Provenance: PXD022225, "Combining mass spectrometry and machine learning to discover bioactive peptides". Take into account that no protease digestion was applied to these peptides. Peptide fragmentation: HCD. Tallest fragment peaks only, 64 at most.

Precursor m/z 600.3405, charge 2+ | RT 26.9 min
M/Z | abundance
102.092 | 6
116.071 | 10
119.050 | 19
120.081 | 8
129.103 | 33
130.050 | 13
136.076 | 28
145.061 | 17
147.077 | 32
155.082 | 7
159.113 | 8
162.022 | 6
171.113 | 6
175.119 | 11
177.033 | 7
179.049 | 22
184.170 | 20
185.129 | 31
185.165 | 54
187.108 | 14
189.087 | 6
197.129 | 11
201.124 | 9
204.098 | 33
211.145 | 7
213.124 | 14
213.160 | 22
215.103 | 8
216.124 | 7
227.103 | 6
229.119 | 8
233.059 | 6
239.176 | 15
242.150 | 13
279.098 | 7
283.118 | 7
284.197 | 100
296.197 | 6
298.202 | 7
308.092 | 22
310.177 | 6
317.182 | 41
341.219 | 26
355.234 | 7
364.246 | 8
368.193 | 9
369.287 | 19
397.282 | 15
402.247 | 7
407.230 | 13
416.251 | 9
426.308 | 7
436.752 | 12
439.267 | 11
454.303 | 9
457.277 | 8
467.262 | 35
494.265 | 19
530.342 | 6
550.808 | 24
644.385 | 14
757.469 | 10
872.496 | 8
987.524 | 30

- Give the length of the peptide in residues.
  Peptide length = 10 residues.

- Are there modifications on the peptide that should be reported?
  No modification to report.

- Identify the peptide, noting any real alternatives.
  VLDDLNKNIR, firm

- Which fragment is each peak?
  175.119 y1+; 185.165 a2+; 213.160 b2+; 310.177 b3-H2O+; 402.247 y3+; 436.752 y7++; 494.265 y8++; 530.342 y4+; 550.808 y9++; 644.385 y5+; 757.469 y6+; 872.496 y7+; 987.524 y8+

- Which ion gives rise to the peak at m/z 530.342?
  m/z 530.342 represents y4+, namely the last 4 residues (KNIR), charge 1+.

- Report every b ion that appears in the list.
  b2.